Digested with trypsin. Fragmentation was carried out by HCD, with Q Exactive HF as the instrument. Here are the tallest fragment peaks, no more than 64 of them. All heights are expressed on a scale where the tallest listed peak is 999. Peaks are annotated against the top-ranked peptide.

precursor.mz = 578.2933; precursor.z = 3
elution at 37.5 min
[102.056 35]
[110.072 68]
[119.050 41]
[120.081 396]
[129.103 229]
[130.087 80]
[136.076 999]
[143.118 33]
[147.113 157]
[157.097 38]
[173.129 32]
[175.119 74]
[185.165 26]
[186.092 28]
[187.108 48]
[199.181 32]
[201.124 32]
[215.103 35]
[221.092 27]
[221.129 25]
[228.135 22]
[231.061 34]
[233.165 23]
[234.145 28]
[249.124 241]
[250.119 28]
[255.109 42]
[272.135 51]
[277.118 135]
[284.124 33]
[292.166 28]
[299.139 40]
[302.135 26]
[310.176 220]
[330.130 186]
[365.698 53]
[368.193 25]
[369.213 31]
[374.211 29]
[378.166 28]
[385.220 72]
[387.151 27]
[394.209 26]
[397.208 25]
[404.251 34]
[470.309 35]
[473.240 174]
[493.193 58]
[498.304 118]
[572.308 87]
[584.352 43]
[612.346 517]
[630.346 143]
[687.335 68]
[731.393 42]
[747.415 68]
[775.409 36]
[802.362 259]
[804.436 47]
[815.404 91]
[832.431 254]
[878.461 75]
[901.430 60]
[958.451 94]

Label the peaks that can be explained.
{"y1+": 147.113, "y2+": 310.176, "y3+": 473.240, "y4+": 572.308, "y5+": 687.335, "y6+": 802.362, "y7+": 901.430, "y8+": 958.451, "b2+": 272.135, "b3+": 385.220, "b4+": 498.304, "b5+": 612.346, "b6+": 775.409, "b7+": 832.431, "y1-H2O+": 129.103, "y1-NH3+": 130.087, "y2-H2O+": 292.166, "b2-NH3+": 255.109, "b3-NH3+": 368.193, "b7-NH3+": 815.404, "a4+": 470.309, "a5+": 584.352, "a6+": 747.415, "a7+": 804.436, "int GV": 157.097, "int VD-CO": 187.108, "int VD": 215.103, "int YG": 221.092, "int LN": 228.135, "int DD": 231.061, "int VDD": 330.130, "int DVY": 378.166, "int GVDD": 387.151, "int DDVY": 493.193, "immonium Y": 136.076}

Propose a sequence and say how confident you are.
DRLLNYGVDDVYYK - firm